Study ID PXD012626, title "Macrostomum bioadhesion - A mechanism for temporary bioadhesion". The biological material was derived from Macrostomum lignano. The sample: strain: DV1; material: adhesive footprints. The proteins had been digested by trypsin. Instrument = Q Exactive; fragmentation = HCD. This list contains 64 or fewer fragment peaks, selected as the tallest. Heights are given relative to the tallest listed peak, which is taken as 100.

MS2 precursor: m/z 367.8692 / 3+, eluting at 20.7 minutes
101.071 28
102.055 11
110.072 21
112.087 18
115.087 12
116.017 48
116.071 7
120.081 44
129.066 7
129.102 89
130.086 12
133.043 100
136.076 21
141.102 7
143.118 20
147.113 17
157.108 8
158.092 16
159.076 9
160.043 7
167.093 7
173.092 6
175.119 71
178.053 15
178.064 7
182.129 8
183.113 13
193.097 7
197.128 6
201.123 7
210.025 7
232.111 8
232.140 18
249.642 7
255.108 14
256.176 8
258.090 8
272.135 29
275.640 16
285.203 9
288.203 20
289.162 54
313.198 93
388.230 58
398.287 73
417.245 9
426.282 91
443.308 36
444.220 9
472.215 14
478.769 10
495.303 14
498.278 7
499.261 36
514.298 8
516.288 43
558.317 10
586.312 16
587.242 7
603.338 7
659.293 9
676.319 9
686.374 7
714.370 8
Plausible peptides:
1. RVGLC[Carbamidomethyl]QVNR | almost certain, 99%
Molecular formula: C44H80N18O13S
Theoretical neutral mass: 1100.5873 Da
Precursor error: -1.4 ppm
Explained intensity: 59%
Precursor neutral mass: 1100.586 Da
Order not fixed by the main ion series: R1-V2
Fragment matches:
101.071	immonium Q
112.087	immonium R-NH3
120.081	b2-NH3^2+
133.043	immonium C(cam)
157.108	y1-H2O
158.092	y1-NH3
175.119	y1
256.176	b2
272.135	y2-NH3
285.203	a3
289.162	y2
313.198	b3
388.230	y3
398.287	a4
426.282	b4
498.278	y4-H2O
499.261	y4-NH3
516.288	y4
558.317	a5
586.312	b5
659.293	y5-NH3
676.319	y5
686.374	a6
714.370	b6